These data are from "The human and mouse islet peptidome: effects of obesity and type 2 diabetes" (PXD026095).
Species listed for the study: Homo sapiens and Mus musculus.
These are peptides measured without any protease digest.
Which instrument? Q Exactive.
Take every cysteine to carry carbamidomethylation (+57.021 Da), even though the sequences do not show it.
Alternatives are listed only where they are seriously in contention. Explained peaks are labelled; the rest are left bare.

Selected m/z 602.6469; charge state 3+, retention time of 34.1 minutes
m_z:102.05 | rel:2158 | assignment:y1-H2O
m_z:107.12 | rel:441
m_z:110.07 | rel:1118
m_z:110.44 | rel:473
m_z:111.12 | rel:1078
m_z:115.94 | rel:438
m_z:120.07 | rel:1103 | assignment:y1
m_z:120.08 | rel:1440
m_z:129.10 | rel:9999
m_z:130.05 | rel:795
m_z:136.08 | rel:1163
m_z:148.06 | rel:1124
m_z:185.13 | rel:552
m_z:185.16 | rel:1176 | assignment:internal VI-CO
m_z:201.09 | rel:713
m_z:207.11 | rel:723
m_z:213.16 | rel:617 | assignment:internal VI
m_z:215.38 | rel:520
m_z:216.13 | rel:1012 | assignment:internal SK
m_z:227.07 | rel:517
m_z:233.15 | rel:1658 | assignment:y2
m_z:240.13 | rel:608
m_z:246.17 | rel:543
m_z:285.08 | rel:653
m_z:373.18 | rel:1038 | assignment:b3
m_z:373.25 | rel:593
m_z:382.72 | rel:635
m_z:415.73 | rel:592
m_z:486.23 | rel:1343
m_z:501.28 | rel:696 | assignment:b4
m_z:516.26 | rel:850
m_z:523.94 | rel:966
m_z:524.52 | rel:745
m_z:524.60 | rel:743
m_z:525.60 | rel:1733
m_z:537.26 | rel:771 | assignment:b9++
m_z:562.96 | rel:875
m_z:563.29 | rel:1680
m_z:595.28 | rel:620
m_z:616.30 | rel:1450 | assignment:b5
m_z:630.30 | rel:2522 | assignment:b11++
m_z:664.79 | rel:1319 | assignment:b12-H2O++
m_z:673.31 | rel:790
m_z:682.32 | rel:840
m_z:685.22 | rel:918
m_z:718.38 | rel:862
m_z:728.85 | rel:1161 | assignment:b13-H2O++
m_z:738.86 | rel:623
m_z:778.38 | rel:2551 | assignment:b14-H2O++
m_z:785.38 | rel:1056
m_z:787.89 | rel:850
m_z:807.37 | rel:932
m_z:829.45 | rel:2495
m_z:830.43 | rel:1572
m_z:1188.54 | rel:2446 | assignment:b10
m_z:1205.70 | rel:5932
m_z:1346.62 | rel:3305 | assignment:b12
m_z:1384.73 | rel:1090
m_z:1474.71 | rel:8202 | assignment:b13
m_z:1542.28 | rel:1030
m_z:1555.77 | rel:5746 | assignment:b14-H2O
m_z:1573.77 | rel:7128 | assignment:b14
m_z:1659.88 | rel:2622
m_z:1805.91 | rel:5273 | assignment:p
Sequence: RESKDQLSEDASKVIT - 99%
Modifications: none
Formula: C74H128N22O30
Monoisotopic mass: 1804.9167 Da
Mass error: +1.2 ppm
Explained intensity: 48%
Bond coverage: 10 of 15
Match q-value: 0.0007
Organism: Mus musculus
Order not shown by the fragments: R1-S3, Q6-E9